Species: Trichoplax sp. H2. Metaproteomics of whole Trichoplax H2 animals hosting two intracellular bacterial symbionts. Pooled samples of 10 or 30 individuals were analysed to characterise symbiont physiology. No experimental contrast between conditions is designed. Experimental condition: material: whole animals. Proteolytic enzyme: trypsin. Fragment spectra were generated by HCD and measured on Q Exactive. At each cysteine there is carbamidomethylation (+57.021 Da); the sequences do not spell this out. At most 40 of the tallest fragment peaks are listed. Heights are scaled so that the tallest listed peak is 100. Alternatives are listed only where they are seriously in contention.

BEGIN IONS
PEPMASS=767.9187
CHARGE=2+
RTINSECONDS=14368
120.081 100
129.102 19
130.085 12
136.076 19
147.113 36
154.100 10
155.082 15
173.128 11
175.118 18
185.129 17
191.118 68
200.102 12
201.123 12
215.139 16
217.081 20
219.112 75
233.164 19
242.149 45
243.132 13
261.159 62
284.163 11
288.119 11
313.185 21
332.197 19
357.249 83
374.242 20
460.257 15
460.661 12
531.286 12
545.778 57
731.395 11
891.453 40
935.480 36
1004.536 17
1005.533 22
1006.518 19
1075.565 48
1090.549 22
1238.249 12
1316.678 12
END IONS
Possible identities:
1. AFLQAISSQTMPIK (almost certain, 99%)
PTMs: none
Calculated monoisotopic mass: 1533.8225 Da
Precursor error: +0.2 ppm
Intensity explained: 69%
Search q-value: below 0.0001
Stretches of unproven order: A1-F2, S8-M11, P12-I13
Fragment matches: immonium F = 120.081; y1-H2O = 129.102; y1-NH3 = 130.085; y1 = 147.113; internal IS-CO = 173.128; internal AI = 185.129; a2 = 191.118; internal QA = 200.102; internal IS = 201.123; b2 = 219.112; internal FL-CO = 233.164; internal LQ = 242.149; internal FL = 261.159; internal LQA = 313.185; b3 = 332.197; y3 = 357.249; b4 = 460.257; b5 = 531.286; b7 = 731.395; y8 = 891.453; y9 = 1004.536; y10 = 1075.565